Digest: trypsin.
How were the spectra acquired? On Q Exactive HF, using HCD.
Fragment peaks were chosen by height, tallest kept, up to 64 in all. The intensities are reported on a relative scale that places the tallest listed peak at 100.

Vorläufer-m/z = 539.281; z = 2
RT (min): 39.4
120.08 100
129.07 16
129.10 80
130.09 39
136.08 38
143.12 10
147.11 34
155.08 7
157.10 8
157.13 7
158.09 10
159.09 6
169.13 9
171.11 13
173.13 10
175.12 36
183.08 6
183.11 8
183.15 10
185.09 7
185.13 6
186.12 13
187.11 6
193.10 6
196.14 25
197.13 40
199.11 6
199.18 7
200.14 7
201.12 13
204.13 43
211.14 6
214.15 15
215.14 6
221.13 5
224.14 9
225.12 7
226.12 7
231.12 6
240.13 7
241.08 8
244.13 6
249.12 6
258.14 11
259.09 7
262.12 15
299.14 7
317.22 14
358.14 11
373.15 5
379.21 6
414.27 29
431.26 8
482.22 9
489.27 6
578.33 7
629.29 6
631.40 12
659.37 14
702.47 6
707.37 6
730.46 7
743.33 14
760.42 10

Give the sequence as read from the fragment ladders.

Neutral precursor mass: 1076.547 Da, from m/z 539.281 at charge 2+.

y-ion ladder, read starting at the C-terminus, from H2O plus a proton (19.018):
y1 147.11: +128.09 = K
y2 204.13: +57.02 = G
y3 317.22: +113.09 = L/I
y4 431.26: +114.04 = N
y5 578.33: +147.07 = F
y6 707.37: +129.04 = E
MH+ - last y ion: 370.18 = a gap, left open

Putting the steps together: [370.18]EFNLGK. This is not a full sequence. Mass does not tell L from I, so L stands for either.

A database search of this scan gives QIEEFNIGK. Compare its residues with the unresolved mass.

QIE weighs 370.185, for the gap of 370.18.
The whole peptide comes to 1076.550 Da, against 1076.547 measured.

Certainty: 99%
Fragment ions:
| m/z | ion |
|---|---|
| 120.08 | imm F |
| 129.10 | y1-H2O |
| 130.09 | y1-NH3 |
| 147.11 | y1 |
| 186.12 | y2-H2O |
| 187.11 | y2-NH3 |
| 204.13 | y2 |
| 214.15 | a2 |
| 224.14 | b2-H2O |
| 225.12 | b2-NH3 |
| 317.22 | y3 |
| 431.26 | y4 |
| 482.22 | b4-H2O |
| 578.33 | y5 |
| 629.29 | b5-H2O |
| 707.37 | y6 |
| 743.33 | b6-H2O |